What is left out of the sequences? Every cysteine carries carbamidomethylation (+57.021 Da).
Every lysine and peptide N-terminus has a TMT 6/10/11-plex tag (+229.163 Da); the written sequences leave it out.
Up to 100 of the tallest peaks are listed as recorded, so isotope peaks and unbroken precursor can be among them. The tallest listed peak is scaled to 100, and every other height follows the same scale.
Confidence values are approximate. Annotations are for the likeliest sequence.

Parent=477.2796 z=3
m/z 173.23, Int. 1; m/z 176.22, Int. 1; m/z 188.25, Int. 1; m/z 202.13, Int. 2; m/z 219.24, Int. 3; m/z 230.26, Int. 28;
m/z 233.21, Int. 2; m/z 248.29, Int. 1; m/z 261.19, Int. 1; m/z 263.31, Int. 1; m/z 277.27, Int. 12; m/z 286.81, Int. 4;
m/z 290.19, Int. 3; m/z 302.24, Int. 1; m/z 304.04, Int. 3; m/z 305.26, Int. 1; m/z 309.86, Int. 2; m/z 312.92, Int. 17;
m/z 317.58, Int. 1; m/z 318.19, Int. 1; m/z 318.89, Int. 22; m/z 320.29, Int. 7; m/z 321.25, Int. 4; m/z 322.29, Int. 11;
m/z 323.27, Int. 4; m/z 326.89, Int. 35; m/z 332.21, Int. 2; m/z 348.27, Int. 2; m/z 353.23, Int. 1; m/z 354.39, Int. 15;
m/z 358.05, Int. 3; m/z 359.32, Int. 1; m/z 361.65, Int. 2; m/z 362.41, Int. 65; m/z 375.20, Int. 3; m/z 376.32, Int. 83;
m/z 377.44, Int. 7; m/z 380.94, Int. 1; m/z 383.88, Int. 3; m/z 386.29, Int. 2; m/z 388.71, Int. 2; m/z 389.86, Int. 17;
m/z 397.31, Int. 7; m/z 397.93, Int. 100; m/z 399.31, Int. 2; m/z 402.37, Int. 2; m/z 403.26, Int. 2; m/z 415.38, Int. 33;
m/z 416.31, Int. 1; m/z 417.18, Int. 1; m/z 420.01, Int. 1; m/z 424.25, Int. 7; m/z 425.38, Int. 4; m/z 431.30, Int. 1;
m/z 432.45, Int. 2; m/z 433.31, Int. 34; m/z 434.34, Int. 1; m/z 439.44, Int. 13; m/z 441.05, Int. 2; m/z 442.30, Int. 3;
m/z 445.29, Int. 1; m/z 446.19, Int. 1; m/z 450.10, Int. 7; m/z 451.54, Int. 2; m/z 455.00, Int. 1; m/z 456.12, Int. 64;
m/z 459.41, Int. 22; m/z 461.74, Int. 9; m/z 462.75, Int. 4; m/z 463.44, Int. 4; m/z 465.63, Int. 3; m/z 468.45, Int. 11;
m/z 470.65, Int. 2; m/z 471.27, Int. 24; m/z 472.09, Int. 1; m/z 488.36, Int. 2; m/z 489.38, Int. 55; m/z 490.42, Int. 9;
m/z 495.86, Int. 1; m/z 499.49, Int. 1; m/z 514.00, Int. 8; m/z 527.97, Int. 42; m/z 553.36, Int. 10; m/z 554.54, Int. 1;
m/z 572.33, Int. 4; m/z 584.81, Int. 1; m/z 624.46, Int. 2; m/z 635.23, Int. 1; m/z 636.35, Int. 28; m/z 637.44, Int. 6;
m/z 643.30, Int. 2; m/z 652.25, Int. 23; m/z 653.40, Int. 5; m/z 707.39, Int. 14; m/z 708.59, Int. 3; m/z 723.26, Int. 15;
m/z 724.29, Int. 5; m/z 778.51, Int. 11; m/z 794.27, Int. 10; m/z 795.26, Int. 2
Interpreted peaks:
  376.32 y1
  489.38 y2
  636.35 y3
  318.89 y3^2
  707.39 y4
  354.39 y4^2
  778.51 y5
  389.86 y5^2
  439.44 y6^2
  572.33 y8^2
  424.25 b2
  553.36 b3
  277.27 b3^2
  652.25 b4
  326.89 b4^2
  723.26 b5
  362.41 b5^2
  794.27 b6
  397.93 b6^2
  527.97 b8^2
  377.44 y1 M+1
  490.42 y2 M+1
  554.54 b3 M+1
  637.44 y3 M+1
  653.40 b4 M+1
  708.59 y4 M+1
  724.29 b5 M+1
  795.26 b6 M+1
Leading candidate: GHEVAAM(ox)LK (confident)
Mods: oxidation on M7
Elemental formula: C57[13C]8H110N14[15N]2O17S
Precursor error: +0.4 ppm
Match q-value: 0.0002
Source protein: Dyslexia-associated protein KIAA0319-like protein (KIAA0319L, Q8IZA0)
Location: 856-864
Organism: Homo sapiens

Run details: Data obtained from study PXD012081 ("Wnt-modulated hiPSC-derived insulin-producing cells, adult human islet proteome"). Source species: Homo sapiens. Recorded for this sample: run type: fraction series; material: hiPSC-derived pancreatic endocrine cells and adult pancreatic islets (mixed in TMT pool); extract: basic pH reversed-phase peptide fraction. Protease: trypsin. Acquisition details: instrument Orbitrap Fusion, fragmentation CID. MS2 resolution: low (0.5 m/z tolerance).